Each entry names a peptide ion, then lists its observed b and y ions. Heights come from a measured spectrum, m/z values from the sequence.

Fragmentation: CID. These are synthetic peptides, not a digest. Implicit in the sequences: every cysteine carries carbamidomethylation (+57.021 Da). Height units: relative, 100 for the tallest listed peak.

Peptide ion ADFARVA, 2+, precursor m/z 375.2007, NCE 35
187.071 : 38 b2+
189.123 : 4 y2+
282.169 : 41 y5++
330.677 : 9 b6++
334.140 : 15 b3+
339.682 : 3 y6++
345.224 : 25 y3+
405.177 : 5 b4+
416.262 : 37 y4+
561.278 : 5 b5+
563.330 : 100 y5+
660.346 : 10 b6+
678.357 : 5 y6+

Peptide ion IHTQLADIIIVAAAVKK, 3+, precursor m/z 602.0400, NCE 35
223.160 : 1 y4++
251.150 : 18 b2+
275.208 : 2 y2+
343.732 : 3 y7++
352.198 : 2 b3+
374.276 : 4 y3+
390.206 : 1 b7++
400.274 : 7 y8++
445.313 : 6 y4+
446.748 : 6 b8++
456.816 : 4 y9++
480.257 : 4 b4+
503.290 : 10 b9++
513.358 : 5 y10++
516.350 : 10 y5+
559.832 : 34 b10++
570.871 : 13 y11++
587.388 : 25 y6+
593.341 : 21 b5+
609.366 : 2 b11++
662.932 : 7 y13++
664.378 : 3 b6+
680.403 : 3 b13++
686.456 : 19 y7+
715.922 : 3 b14++
726.961 : 23 y14++
765.456 : 2 b15++
777.485 : 100 y15++
779.405 : 9 b7+
799.540 : 20 y8+
829.504 : 5 b16++
846.014 : 6 y16++
892.489 : 7 b8+
912.624 : 5 y9+
1005.573 : 6 b9+
1118.657 : 1 b10+
1140.735 : 1 y11+

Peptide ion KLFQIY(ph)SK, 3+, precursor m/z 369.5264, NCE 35
147.113 : 2 y1+
234.145 : 23 y2+
239.091 : 11 y3++
242.186 : 4 b2+
259.160 : 33 b4++
295.633 : 11 y4++
315.702 : 24 b5++
359.662 : 17 y5++
389.255 : 7 b3+
433.196 : 7 y6++
437.217 : 18 b6++
477.174 : 100 y3+
480.733 : 2 b7++
489.738 : 2 y7++
517.313 : 54 b4+
590.259 : 26 y4+
630.397 : 5 b5+

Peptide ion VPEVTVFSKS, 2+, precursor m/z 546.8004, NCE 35
197.128 : 3 b2+
234.145 : 1 y2+
321.177 : 3 y3+
326.171 : 8 b3+
334.684 : 2 y6++
425.239 : 4 b4+
448.740 : 2 y8++
468.245 : 7 y4+
494.279 : 8 b9++
497.266 : 100 y9++
526.287 : 12 b5+
567.314 : 5 y5+
625.356 : 8 b6+
668.361 : 17 y6+
767.430 : 10 y7+
772.424 : 4 b7+
859.456 : 4 b8+
896.472 : 13 y8+
987.551 : 1 b9+
993.525 : 6 y9+

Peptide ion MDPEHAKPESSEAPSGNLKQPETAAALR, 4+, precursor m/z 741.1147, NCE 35
247.075 : 1 b2+
359.240 : 1 y3+
414.732 : 6 y8++
430.277 : 4 y4+
470.538 : 6 b13+++
473.170 : 1 b4+
501.314 : 4 y5+
518.232 : 20 b9++
541.965 : 7 y16+++
542.809 : 1 y10++
561.748 : 3 b10++
584.979 : 1 y17+++
599.351 : 3 y11++
602.362 : 10 y6+
610.229 : 4 b5+
613.990 : 1 y18+++
656.373 : 3 y12++
669.785 : 13 b12++
681.266 : 14 b6+
684.883 : 7 y13++
686.015 : 1 y20+++
705.304 : 46 b13++
712.000 : 6 b20+++
718.366 : 20 y21+++
728.399 : 10 y14++
731.405 : 6 y7+
753.830 : 1 b14++
761.064 : 13 y22+++
776.926 : 100 y15++
784.743 : 10 y23+++
787.366 : 3 b22+++
797.346 : 3 b15++
809.361 : 6 b7+
812.444 : 28 y16++
825.857 : 3 b16++
828.457 : 59 y8+
830.430 : 30 y24+++
868.406 : 6 b25+++
873.444 : 6 y25+++
876.966 : 13 y17++
882.878 : 6 b17++
892.085 : 3 b26+++
906.414 : 54 b8+
920.482 : 7 y18++
939.420 : 22 b18++
944.137 : 12 y27+++
956.516 : 19 y9+
963.998 : 4 y19++
1003.468 : 22 b19++
1028.519 : 3 y20++
1035.456 : 1 b9+
1067.497 : 4 b20++
1077.045 : 9 y21++
1084.611 : 3 y10+
1409.600 : 4 b13+

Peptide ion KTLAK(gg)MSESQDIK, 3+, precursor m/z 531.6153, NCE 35
230.150 : 4 b2+
260.197 : 62 y2+
295.661 : 1 y5++
328.708 : 8 b5++
343.234 : 8 b3+
360.182 : 1 y6++
375.224 : 9 y3+
394.228 : 23 b6++
403.698 : 10 y7++
414.271 : 25 b4+
437.744 : 17 b7++
469.218 : 17 y8++
502.266 : 34 b8++
503.282 : 24 y4+
545.782 : 5 b9++
590.314 : 76 y5+
609.811 : 14 b10++
625.806 : 12 y10++
656.409 : 19 b5+
667.324 : 100 b11++
682.348 : 23 y11++
719.357 : 43 y6+
723.867 : 39 b12++
732.872 : 40 y12++
787.449 : 14 b6+
806.389 : 67 y7+
874.482 : 5 b7+
937.430 : 12 y8+
1003.524 : 2 b8+

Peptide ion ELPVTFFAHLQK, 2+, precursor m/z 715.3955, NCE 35
388.255 : 2 y3+
496.272 : 3 y8++
525.314 : 5 y4+
594.332 : 100 y10++
596.352 : 6 y5+
650.874 : 5 y11++
687.371 : 6 b6+
743.420 : 9 y6+
890.488 : 9 y7+
905.477 : 1 b8+
991.536 : 14 y8+
1042.536 : 3 b9+
1090.604 : 2 y9+
1155.620 : 1 b10+
1187.657 : 6 y10+
1283.678 : 2 b11+

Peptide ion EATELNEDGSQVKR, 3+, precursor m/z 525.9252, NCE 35
265.674 : 3 y4++
337.701 : 5 y6++
395.214 : 45 y7++
459.736 : 83 y8++
516.757 : 100 y9++
573.299 : 98 y10++
637.820 : 45 y11++
688.344 : 21 y12++

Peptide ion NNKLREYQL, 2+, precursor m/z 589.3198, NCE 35
229.093 : 12 b2+
260.160 : 9 y2+
357.188 : 5 b3+
378.212 : 2 b6++
411.229 : 2 y6++
423.224 : 10 y3+
459.743 : 16 b7++
470.272 : 17 b4+
475.277 : 46 y7++
523.773 : 100 b8++
532.298 : 91 y8++
552.266 : 1 y4+
626.373 : 14 b5+
708.367 : 48 y5+
755.416 : 28 b6+
821.452 : 85 y6+
918.479 : 40 b7+
949.547 : 27 y7+
1046.538 : 4 b8+

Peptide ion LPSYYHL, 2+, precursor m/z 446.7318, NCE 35
132.102 : 1 y1+
211.144 : 12 b2+
298.176 : 1 b3+
341.663 : 2 y5++
381.184 : 15 b6++
390.190 : 100 y6++
432.224 : 3 y3+
595.287 : 3 y4+
682.320 : 25 y5+
761.362 : 5 b6+
779.372 : 14 y6+

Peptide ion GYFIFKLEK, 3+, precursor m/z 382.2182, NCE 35
221.092 : 8 b2+
332.705 : 3 y5++
368.160 : 2 b3+
389.239 : 6 y3+
462.781 : 100 y7++
544.313 : 1 y8++
664.403 : 1 y5+

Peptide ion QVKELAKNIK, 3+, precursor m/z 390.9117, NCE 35
130.602 : 1 y2++
147.113 : 2 y1+
228.134 : 10 b2+
374.240 : 3 y3+
472.300 : 100 y8++
502.335 : 2 y4+
512.811 : 1 b9++
521.835 : 2 y9++
669.393 : 2 b6+
797.488 : 2 b7+

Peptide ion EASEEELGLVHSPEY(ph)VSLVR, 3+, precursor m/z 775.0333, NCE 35
274.187 : 3 y2+
288.119 : 2 b3+
387.271 : 4 y3+
408.704 : 3 y6++
417.162 : 3 b4+
473.226 : 4 y7++
474.303 : 11 y4+
521.752 : 15 y8++
546.204 : 4 b5+
565.268 : 16 y9++
573.372 : 9 y5+
597.786 : 4 b11++
633.798 : 72 y10++
641.302 : 6 b12++
675.247 : 9 b6+
683.332 : 76 y11++
689.828 : 5 b13++
739.874 : 52 y12++
754.349 : 23 b14++
768.385 : 46 y13++
788.331 : 6 b7+
816.402 : 13 y6+
824.927 : 100 y14++
845.352 : 5 b8+
875.864 : 4 b15++
889.448 : 48 y15++
925.398 : 4 b16++
945.444 : 23 y7+
953.969 : 64 y16++
958.436 : 9 b9+
968.914 : 3 b17++
1018.490 : 16 y17++
1025.456 : 4 b18++
1042.497 : 22 y8+
1057.505 : 8 b10+
1062.006 : 58 y18++
1074.990 : 6 b19++
1097.525 : 3 y19++
1129.529 : 18 y9+
1194.564 : 1 b11+
1266.588 : 2 y10+